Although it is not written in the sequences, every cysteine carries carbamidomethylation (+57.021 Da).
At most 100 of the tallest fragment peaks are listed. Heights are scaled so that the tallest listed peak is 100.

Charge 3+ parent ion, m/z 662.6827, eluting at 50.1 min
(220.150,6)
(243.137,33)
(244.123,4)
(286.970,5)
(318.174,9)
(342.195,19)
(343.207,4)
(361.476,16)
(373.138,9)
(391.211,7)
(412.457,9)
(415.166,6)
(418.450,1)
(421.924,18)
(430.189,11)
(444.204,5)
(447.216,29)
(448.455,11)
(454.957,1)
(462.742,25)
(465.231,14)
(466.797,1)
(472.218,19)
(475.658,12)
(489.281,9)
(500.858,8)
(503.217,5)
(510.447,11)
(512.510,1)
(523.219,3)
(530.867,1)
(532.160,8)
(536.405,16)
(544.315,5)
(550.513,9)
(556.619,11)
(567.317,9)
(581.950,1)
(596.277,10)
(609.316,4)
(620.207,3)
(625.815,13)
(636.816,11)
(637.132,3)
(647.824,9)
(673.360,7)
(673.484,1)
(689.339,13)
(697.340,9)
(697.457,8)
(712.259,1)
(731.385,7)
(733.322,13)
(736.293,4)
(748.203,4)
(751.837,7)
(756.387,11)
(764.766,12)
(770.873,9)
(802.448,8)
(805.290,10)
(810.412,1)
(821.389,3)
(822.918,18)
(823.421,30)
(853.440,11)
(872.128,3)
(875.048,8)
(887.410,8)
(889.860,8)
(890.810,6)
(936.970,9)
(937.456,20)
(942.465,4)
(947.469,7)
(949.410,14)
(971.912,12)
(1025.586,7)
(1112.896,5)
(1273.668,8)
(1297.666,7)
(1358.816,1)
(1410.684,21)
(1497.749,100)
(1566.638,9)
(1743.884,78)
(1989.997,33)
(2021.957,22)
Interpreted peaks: 243.137 = b2+, 318.174 = y3+, 430.189 = y4-NH3+, 447.216 = y4+, 636.816 = y10++, 689.339 = y6+, 822.918 = y13++, 823.421 = y13++ M+1, 936.970 = y15++, 1297.666 = b10+, 1497.749 = y12+, 1743.884 = y14+
Match: LEVFPQHFWLLEENGK (prob. 90%)
Modified residues: none | Calculated mass: 1985.0047 Da | Precursor mass error: +10.9 ppm | Matched intensity: 35% | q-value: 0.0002 | Order not shown by the fragments: P5-Q6, H7-L10, L11-E12, N14-K16

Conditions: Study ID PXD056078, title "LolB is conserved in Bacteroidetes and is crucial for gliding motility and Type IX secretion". Species of origin: Flavobacterium johnsoniae. Protein digestion was performed with trypsin. These spectra were measured on timsTOF Pro.